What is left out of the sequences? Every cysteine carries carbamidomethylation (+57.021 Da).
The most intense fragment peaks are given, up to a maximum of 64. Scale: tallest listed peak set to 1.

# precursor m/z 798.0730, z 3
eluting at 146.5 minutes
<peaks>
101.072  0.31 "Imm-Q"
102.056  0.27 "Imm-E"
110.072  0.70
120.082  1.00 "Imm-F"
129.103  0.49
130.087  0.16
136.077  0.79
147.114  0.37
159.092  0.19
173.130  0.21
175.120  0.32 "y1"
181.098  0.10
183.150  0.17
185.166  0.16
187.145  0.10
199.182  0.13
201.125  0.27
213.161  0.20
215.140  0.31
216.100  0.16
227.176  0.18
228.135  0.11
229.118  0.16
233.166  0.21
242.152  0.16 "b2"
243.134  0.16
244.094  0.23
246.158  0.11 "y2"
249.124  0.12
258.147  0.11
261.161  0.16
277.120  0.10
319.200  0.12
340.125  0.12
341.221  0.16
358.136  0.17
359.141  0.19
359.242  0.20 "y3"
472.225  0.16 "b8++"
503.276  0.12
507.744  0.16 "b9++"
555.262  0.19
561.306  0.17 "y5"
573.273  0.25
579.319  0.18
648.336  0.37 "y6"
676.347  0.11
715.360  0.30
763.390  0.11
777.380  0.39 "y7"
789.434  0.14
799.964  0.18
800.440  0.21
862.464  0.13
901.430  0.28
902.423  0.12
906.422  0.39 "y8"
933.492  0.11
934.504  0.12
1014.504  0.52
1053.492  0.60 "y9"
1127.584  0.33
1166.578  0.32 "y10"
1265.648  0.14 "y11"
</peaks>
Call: LQKDEVDDAIVLFEESSDLAR
Probability correct: 99%
Runners-up: none
Theoretical neutral mass: 2391.1805 Da
Backbone bonds with an ion: 13 of 20
Protein match: Protein channel (TOM70, Q59LZ5)
Protein positions: 568-588
Taxon: Candida albicans
Neutral mass: 2391.197 Da
Order not shown by the fragments: L1-Q2, K3-D8, S17-D18

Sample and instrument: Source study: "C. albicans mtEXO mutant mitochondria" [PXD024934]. Taxonomy: Candida albicans. The sample: material: isolated mitochondria; extract: FASP trypsin digest. Protease used: trypsin. Measured on LTQ Orbitrap Elite (HCD).